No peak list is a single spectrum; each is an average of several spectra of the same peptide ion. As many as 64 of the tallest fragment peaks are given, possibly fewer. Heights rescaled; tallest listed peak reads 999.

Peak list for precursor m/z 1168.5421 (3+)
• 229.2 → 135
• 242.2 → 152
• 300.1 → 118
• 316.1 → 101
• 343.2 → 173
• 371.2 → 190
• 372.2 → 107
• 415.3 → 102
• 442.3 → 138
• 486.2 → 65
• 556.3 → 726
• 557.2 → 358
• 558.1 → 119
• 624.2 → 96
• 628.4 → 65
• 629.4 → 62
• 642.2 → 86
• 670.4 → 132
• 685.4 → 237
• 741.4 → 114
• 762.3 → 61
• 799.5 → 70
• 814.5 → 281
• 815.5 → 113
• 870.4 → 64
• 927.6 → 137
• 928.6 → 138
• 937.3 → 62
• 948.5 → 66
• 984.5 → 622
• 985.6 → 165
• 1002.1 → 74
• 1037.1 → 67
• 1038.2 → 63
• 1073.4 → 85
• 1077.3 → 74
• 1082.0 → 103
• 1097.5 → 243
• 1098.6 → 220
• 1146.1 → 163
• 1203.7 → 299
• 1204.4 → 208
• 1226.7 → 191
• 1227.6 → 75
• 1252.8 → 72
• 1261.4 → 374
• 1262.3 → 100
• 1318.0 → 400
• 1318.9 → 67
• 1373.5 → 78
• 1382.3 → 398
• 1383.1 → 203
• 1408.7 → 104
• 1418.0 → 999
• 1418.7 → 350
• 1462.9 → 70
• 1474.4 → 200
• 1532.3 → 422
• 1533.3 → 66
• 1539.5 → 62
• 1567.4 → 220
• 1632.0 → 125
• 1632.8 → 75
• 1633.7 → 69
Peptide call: AAVEADIAELDDEERDEFMQELGLEEPGLNR - 99%
Formula: C147H231N39O58S
Share of listed intensity explained: 64%
Bonds covered: 17 of 30
Source protein: Ribosome-binding ATPase YchF (ychF, P0ABU2)
Residues whose order the peaks leave open: A1-V3, E14-Q20, L24-E25, P27-R31
Ions assigned: 1418.0 is y24 2+ | 556.3 is y5 | 984.5 is y9 | 1318.0 is y22 2+ | 1382.3 is y23 2+ | 1261.4 is y21 2+ | 1203.7 is y20 2+ | 814.5 is y7 or b15 2+ | 1097.5 is y10 | 685.4 is y6 | 1567.4 is y27 2+ | 1204.4 is b21 2+ | 1474.4 is y25 2+ | 1226.7 is y11 | 371.2 is b4 | 343.2 is y6 2+ or a4 | 985.6 is y9 13C | 1146.1 is y19 2+ | 242.2 is b3 | 442.3 is b5 | 927.6 is y8 | 670.4 is b7 | 1632.0 is y28 2+ | 741.4 is b8 | 1408.7 is y24-H2O 2+ | 1082.0 is y18 2+ | 1227.6 is y11 13C | 870.4 is b9

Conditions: Organism: Escherichia coli. Fragmentation was carried out by HCD. Expect fragment mass errors of up to 0.5 m/z.